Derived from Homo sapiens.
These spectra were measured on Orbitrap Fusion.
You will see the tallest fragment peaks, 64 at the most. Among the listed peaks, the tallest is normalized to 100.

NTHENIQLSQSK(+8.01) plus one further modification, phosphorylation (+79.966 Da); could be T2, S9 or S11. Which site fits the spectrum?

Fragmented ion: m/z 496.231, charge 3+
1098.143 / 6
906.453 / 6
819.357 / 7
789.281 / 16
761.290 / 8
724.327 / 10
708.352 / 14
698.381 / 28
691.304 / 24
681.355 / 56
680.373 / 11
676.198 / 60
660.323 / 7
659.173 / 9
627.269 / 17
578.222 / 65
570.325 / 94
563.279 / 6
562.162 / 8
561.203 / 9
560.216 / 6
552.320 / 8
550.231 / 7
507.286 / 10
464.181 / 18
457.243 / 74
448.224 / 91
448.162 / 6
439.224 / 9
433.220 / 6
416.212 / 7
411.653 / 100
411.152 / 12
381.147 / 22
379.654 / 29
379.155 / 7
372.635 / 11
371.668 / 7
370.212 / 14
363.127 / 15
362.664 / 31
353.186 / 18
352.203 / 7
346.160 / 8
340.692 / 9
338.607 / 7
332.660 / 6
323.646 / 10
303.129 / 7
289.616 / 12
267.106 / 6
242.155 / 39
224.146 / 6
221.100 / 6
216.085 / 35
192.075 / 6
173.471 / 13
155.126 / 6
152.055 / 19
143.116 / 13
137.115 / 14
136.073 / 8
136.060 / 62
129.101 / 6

There is a fit between y4+ at 457.243, y5+ at 570.325 and b5+ at 676.198 and T2, and none between y4+ at 457.243, y5+ at 570.325 and b5+ at 676.198 and S9. On the basis of y4+ at 457.243, y5+ at 570.325 and b5+ at 676.198, the site that fits is T2, not S11. T2 carries the modification: NT(+79.97)HENIQLSQSK(+8.01).

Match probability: 0.99
Identified fragments:
* 137.12 = y1-H2O+
* 155.13 = y1+
* 224.15 = y2-H2O+
* 242.16 = y2+
* 267.11 = int(HE)
* 289.62 = b5-H3PO4++
* 303.13 = int(SQS)
* 338.61 = b5++
* 340.69 = y6-H2O++
* 346.16 = b6-H3PO4++
* 352.20 = y3-H2O+
* 353.19 = y3-NH3+
* 370.21 = y3+
* 381.15 = int(HEN)
* 416.21 = int(LSQS)
* 457.24 = y4+
* 464.18 = b4-H3PO4+
* 552.32 = y5-H2O+
* 562.16 = b4+
* 570.33 = y5+
* 578.22 = b5-H3PO4+
* 659.17 = b5-NH3+
* 676.20 = b5+
* 680.37 = y6-H2O+
* 681.36 = y6-NH3+
* 691.30 = b6-H3PO4+
* 698.38 = y6+
* 761.29 = a6+
* 789.28 = b6+
* 819.36 = b7-H3PO4+